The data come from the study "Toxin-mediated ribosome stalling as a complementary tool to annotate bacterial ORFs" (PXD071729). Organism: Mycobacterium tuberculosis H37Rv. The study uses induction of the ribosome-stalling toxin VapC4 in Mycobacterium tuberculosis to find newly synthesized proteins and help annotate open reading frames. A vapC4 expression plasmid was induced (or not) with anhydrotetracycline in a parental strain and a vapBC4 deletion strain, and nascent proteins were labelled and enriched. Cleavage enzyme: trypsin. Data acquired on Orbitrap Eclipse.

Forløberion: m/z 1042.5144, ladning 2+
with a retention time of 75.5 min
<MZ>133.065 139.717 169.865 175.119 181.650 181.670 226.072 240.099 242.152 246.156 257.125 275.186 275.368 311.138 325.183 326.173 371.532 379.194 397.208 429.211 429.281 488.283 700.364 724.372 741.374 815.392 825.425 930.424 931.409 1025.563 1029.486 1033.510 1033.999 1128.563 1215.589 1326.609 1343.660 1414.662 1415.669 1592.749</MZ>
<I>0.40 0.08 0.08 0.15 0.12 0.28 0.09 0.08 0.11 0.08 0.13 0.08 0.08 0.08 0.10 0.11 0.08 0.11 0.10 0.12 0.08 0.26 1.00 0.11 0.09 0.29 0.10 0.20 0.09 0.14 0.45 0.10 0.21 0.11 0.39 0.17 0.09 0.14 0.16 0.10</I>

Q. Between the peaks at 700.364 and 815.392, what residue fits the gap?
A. They sit 115.028 apart, and that matches aspartate (D) (residue mass 115.027).

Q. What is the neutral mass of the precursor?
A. 2083.014 Da, from (m/z − 1.00728) × 2.

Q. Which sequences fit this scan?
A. QLTAQQAQSVVDDPDEIAR
Match probability: 99%

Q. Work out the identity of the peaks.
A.
175.119 → y1
242.152 → b2
246.156 → y2
257.125 → internal QQ
325.183 → b3-H2O
326.173 → b3-NH3
397.208 → b4-NH3
429.211 → internal TAQQ
488.283 → y4
700.364 → y6
724.372 → b7-NH3
815.392 → y7
930.424 → y8
1029.486 → y9
1033.510 → precursor-H2O++
1033.999 → precursor-NH3++
1128.563 → y10
1215.589 → y11
1326.609 → y12-NH3
1343.660 → y12
1414.662 → y13
1415.669 → y13 13C

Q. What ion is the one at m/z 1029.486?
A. It is y9 at m/z 1029.486: the last 9 residues (VDDPDEIAR), charge 1+.

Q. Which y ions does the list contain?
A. y1, y2, y4, y6, y7, y8, y9, y10, y11, y12 and y13.